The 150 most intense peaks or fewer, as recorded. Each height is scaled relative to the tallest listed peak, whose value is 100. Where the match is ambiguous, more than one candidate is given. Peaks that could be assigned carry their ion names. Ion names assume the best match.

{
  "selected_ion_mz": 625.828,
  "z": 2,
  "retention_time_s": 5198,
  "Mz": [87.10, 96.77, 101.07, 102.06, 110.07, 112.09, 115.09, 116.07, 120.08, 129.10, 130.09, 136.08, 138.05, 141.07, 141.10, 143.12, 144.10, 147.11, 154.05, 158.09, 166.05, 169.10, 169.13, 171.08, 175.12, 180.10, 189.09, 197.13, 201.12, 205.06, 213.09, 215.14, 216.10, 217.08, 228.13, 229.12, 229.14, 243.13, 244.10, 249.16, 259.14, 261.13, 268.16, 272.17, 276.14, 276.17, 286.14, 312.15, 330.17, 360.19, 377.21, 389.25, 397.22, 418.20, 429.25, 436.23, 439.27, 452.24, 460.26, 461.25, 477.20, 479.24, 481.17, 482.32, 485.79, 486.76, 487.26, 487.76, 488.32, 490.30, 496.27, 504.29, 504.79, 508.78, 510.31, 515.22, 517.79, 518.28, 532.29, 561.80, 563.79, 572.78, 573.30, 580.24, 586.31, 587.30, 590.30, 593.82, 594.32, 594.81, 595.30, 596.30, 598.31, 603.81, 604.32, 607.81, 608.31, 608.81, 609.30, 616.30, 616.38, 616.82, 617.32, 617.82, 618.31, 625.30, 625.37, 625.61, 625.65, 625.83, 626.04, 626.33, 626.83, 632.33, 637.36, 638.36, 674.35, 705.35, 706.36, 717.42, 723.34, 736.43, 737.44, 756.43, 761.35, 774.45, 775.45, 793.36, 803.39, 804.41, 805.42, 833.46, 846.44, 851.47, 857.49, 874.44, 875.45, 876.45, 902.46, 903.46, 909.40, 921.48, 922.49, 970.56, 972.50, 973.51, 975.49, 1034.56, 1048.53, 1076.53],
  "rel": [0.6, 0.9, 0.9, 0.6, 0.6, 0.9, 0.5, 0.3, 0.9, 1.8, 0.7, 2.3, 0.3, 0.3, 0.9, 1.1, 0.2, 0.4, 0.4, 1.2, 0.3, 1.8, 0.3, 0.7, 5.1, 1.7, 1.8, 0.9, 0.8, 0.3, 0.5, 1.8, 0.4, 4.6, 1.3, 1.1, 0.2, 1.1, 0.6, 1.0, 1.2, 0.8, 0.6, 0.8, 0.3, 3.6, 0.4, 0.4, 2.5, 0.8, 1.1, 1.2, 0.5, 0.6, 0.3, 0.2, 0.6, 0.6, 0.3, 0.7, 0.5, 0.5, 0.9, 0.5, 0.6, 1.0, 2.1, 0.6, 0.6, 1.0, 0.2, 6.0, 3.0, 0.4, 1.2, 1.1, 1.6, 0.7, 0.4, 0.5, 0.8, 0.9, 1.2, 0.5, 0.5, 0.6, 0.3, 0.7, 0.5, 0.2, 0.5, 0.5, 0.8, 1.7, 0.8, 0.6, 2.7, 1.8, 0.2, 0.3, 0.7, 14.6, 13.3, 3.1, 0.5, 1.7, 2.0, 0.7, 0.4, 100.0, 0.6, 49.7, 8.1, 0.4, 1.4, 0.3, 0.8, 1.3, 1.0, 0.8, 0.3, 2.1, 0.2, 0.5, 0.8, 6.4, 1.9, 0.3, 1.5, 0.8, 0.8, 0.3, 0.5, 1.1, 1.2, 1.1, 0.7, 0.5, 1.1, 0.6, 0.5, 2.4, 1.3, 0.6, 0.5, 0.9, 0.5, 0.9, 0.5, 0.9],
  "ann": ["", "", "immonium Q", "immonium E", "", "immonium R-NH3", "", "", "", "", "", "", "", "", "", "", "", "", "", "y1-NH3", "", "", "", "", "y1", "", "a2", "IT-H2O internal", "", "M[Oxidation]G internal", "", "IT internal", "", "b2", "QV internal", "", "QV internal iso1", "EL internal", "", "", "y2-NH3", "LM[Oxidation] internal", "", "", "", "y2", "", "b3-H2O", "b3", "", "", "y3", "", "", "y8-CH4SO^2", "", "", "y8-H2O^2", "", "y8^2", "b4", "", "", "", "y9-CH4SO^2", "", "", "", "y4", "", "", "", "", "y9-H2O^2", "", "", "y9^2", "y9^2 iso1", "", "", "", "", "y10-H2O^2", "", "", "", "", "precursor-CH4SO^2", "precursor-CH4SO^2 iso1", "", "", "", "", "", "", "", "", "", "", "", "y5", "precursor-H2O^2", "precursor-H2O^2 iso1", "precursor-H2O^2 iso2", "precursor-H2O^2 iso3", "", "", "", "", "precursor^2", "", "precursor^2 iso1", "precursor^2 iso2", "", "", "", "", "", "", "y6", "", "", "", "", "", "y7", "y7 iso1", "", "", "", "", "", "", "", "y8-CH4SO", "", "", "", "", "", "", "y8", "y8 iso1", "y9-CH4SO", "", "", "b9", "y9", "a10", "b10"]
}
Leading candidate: SELM[Oxidation]GTQVITR
Assignment confidence: good, 90%
Close rivals: SEIM[Oxidation]GTQVITR, speculative, 5%
Monoisotopic mass: 1249.6336 Da
Intensity explained: 74%
Bonds covered: 9 of 10
Measured neutral mass: 1249.641 Da

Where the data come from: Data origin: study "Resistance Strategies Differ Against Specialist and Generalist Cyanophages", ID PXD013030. The sample: organism: Synechococcus; treatment: cyanophage infection. Peptides were generated by digestion with trypsin. Fragmentation was carried out by HCD, with Q Exactive as the instrument.